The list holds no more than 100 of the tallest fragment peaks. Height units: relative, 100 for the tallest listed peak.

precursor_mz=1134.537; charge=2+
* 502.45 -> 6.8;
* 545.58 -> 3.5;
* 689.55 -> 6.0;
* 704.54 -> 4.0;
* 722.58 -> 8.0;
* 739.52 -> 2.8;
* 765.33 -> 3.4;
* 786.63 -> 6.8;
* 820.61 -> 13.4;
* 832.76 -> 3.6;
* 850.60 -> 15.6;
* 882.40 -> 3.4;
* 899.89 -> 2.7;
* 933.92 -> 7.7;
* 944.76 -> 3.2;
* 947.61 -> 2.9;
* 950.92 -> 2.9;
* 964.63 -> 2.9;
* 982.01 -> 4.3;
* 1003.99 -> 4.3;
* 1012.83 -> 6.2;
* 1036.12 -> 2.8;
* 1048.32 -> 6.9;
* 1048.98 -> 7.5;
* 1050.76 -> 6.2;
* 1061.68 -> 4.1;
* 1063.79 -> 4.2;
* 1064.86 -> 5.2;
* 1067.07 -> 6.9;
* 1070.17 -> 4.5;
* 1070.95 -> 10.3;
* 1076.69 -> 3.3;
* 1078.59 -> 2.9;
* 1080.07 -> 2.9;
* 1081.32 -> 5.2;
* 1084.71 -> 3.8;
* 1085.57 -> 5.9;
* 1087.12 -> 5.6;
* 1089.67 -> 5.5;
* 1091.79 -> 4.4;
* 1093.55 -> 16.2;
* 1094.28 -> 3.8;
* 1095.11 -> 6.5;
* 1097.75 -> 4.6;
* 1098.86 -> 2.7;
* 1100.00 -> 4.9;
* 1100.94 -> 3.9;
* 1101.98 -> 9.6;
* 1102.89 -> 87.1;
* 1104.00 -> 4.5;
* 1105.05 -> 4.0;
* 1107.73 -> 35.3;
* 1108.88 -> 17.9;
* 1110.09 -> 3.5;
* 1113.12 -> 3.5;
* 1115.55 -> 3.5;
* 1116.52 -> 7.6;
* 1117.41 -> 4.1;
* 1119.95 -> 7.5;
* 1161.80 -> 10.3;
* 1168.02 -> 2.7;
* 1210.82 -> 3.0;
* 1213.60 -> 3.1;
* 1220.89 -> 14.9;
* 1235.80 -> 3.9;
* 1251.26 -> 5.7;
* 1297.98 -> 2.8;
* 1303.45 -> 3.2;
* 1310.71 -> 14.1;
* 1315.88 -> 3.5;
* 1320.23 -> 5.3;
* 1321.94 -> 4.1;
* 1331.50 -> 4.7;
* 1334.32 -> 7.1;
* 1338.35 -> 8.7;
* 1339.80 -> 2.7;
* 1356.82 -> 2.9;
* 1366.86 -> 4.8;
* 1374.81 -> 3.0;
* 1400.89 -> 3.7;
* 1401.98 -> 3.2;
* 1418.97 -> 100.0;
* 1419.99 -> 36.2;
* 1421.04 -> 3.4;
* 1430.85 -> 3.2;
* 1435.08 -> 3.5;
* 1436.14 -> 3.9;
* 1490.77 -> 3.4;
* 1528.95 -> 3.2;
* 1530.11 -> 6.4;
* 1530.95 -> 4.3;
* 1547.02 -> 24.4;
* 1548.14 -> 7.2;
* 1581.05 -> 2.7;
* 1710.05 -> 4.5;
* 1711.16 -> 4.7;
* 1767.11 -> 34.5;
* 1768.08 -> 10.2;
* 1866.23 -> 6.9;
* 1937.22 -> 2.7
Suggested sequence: M(diox)PPAVGHQPTLGTEMGSLQER (confidence 40%); else other (confidence 60%)
Explained peaks:
mz,ion
545.58,y4
689.55,y6
704.54,b7-H2O
722.58,b7
820.61,y7
850.60,b8
947.61,b9
1050.76,y9
1089.67,y10-H2O
1107.73,y10
1108.88,y10 isotope
1161.80,b11
1220.89,y11
1321.94,y12
1400.89,y13-H2O
1418.97,y13
1419.99,y13 isotope
1430.85,b14-H2O
1528.95,y14-H2O
1547.02,y14
1548.14,y14 isotope

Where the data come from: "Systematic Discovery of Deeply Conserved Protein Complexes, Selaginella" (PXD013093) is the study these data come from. The origin of the sample is Selaginella moellendorffii. Sample conditions: run type: fraction series; material: green tissue; extract: native protein extract, size exclusion chromatography; fraction: SEC fraction 05. Cleaved with trypsin. What were the spectra measured on? Orbitrap Fusion Lumos. The fragment scans are low resolution (about ±0.5 m/z).